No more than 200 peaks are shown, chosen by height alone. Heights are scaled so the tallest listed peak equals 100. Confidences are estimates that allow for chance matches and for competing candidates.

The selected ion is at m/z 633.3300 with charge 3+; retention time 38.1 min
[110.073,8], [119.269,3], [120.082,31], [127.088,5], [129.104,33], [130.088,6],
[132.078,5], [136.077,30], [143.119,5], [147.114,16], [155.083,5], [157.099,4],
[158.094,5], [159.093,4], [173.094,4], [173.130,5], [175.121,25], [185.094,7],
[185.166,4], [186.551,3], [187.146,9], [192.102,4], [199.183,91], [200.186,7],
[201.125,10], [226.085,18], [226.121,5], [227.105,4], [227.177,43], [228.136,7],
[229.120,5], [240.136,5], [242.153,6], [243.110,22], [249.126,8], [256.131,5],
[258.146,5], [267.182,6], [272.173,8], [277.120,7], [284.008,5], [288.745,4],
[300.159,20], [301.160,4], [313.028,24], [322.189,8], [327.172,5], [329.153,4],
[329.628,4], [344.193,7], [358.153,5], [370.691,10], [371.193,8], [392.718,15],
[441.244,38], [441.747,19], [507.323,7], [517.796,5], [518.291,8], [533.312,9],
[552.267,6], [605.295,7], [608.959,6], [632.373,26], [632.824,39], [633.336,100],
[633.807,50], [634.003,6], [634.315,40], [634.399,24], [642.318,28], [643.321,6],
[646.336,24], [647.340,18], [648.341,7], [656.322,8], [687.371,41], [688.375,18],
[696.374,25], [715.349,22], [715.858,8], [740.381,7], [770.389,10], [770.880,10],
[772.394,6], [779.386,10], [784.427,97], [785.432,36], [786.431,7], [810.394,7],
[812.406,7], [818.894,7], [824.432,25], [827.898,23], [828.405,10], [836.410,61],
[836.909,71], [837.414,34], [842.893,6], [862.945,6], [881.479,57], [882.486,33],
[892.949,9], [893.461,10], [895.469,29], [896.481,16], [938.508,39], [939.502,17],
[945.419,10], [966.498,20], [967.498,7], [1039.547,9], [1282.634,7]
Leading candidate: LLNQFENTGPPPADKEK
Conf.: 0.99
Lower-ranked matches: none close
Modified residues: none | Elemental formula: C84H132N22O28 | Calculated monoisotopic mass: 1896.9581 Da | Error: +5.3 ppm | Bonds covered: 11 of 16 | Measured neutral mass: 1896.968 Da | Residues whose order the peaks leave open: E6-N7, P12-E16
Fragment ions: 633.336 -> precursor 3+, 784.427 -> y7, 199.183 -> a2, 836.909 -> y15 2+ 13C, 836.410 -> y15 2+, 881.479 -> y8, 227.177 -> b2, 687.371 -> y6, 938.508 -> y9, 441.244 -> y8 2+, 785.432 -> y7 13C, 837.414 -> y15 2+ 13C2, 129.104 -> y1-H2O, 882.486 -> y8 13C, 120.082 -> Imm-F, 827.898 -> y15-NH3 2+, 243.110 -> internal NQ, 715.349 -> y13 2+, 441.747 -> y8 2+ 13C, 688.375 -> y6 13C, 147.114 -> y1, 392.718 -> y7 2+, 779.386 -> y14 2+, 770.880 -> y14-NH3 2+, 828.405 -> y15-NH3 2+ 13C, 770.389 -> y14-H2O 2+, 892.949 -> y16 2+, 1039.547 -> y10, 249.126 -> internal FE-CO, 786.431 -> y7 13C2, 200.186 -> a2 13C, 1282.634 -> y12, 344.193 -> y6 2+, 228.136 -> internal LN, 277.120 -> internal FE, 130.088 -> y1-NH3, 256.131 -> internal TGP, 127.088 -> internal GP-CO, 258.146 -> y2-H2O, 155.083 -> internal GP

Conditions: The sample derives from Homo sapiens. Spectra were acquired by HCD fragmentation.